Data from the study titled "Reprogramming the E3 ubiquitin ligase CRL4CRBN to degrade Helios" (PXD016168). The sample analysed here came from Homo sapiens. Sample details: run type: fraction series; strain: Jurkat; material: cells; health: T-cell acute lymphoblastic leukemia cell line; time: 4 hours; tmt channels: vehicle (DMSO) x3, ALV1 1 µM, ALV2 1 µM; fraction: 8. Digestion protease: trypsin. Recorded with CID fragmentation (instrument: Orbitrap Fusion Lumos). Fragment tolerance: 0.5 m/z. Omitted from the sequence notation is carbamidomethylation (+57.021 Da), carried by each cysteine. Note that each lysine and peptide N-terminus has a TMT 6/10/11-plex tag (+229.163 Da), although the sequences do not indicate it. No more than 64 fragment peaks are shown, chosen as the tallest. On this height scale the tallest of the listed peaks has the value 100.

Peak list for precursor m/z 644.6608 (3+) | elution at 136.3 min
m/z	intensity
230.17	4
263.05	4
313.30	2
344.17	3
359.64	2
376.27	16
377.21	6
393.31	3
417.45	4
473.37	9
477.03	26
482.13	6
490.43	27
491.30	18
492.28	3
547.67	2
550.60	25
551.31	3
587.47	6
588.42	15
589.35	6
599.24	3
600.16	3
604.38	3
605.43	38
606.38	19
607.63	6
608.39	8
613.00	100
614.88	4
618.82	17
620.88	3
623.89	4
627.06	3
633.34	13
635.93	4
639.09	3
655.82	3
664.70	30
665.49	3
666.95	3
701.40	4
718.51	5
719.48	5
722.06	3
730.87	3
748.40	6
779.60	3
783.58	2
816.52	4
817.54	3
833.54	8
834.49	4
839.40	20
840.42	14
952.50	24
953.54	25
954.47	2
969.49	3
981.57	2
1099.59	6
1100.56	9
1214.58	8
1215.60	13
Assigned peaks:
y1 +K	376.27
y2 +N	490.43
y3 +D	605.43
y4 +L	718.51
y5 +D	833.54
b5	839.40
b6 +L	952.50
b6^2	477.03
b7 +F	1099.59
b7^2	550.60
b8 +D	1214.58
b9^2 +L	664.70
y2-NH3	473.37
y3-H2O	587.47
y3-NH3	588.42
y5-NH3	816.52
y3 isotope	606.38
y5 isotope	834.49
b5 isotope	840.42
Leading candidate: EDDSYLFDLDNK
Reliability: confident
Not ruled out: -
Elemental formula: C80[13C]8H132N16[15N]2O30
Mass error: +2.1 ppm
Backbone bonds with an ion: 7 of 11
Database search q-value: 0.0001
Protein match: Histone-lysine N-methyltransferase EHMT2 (EHMT2, Q96KQ7)
Location: 1081-1092
Measured neutral mass: 1930.961 Da
Order not shown by the fragments: E1-Y5